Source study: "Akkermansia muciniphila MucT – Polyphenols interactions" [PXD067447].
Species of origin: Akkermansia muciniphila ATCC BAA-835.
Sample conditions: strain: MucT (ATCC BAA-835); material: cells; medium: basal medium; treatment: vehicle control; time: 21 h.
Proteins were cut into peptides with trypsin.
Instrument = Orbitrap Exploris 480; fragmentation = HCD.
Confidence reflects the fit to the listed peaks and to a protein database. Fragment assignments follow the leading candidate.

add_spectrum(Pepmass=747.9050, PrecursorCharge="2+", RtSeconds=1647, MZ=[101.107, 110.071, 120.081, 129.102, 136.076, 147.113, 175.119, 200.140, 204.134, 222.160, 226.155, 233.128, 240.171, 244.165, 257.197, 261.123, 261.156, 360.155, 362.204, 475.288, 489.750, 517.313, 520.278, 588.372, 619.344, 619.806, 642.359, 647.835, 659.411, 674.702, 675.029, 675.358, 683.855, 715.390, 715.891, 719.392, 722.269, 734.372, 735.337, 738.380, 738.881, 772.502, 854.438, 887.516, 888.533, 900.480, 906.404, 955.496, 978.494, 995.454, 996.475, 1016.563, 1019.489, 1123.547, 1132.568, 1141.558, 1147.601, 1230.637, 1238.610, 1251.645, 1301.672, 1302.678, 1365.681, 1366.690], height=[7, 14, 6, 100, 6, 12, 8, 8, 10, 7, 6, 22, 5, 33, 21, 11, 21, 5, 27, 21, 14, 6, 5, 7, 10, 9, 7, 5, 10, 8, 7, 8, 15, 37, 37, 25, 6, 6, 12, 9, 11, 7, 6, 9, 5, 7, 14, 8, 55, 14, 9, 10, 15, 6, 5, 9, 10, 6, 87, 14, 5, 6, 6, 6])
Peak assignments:
m/z 101.11: a1
m/z 120.08: imm F
m/z 129.10: y1-H2O
m/z 136.08: imm Y
m/z 147.11: y1
m/z 226.16: y2-H2O
m/z 240.17: b2-NH3
m/z 244.17: y2
m/z 257.20: b2
m/z 360.16: internal PFD
m/z 489.75: y8²⁺
m/z 517.31: b4
m/z 520.28: y4
m/z 619.34: y5
m/z 619.81: y10²⁺
m/z 683.86: y11²⁺
m/z 734.37: y6
m/z 735.34: internal PFDVFE
m/z 978.49: y8
m/z 1123.55: y9-H2O
m/z 1141.56: y9
m/z 1238.61: y10
m/z 1251.65: b10
Rank 1: KKPYPFDVFEPK - 99%
PTMs: none; Chemical formula: C74H107N15O18; Monoisotopic mass: 1493.7919 Da; Precursor mass error: +2.4 ppm; Cleavages seen: 9 of 11; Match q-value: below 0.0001; Organism: Akkermansia muciniphila; Neutral mass: 1493.795 Da